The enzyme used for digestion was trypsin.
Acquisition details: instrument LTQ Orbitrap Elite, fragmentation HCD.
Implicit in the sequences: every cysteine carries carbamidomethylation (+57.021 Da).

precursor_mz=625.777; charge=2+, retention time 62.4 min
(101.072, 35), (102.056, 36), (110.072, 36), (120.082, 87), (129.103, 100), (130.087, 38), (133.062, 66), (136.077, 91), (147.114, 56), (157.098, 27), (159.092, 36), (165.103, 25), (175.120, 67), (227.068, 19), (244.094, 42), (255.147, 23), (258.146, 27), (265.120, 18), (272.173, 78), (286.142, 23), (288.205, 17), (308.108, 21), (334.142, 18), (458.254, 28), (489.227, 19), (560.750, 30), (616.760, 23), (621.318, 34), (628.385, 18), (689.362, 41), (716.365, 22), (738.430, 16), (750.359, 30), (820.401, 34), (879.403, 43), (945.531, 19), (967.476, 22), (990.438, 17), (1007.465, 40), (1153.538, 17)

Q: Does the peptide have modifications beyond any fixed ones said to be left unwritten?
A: None to report.

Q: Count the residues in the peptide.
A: It has 9 residues.

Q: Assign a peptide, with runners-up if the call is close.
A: DQQEEYWPR
Probability: 99%

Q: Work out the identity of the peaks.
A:
mz,ion
101.072,Q immonium
102.056,E immonium
136.077,Y immonium
159.092,W immonium
175.120,y1
227.068,b2-NH3
244.094,b2
255.147,y2-NH3
272.173,y2
458.254,y3
621.318,y4
750.359,y5
879.403,y6
990.438,y7-NH3
1007.465,y7

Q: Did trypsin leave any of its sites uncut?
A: None were missed.

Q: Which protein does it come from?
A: Hsp90 cochaperone (SBA1, A0A1D8PQ94), residues 97 to 105.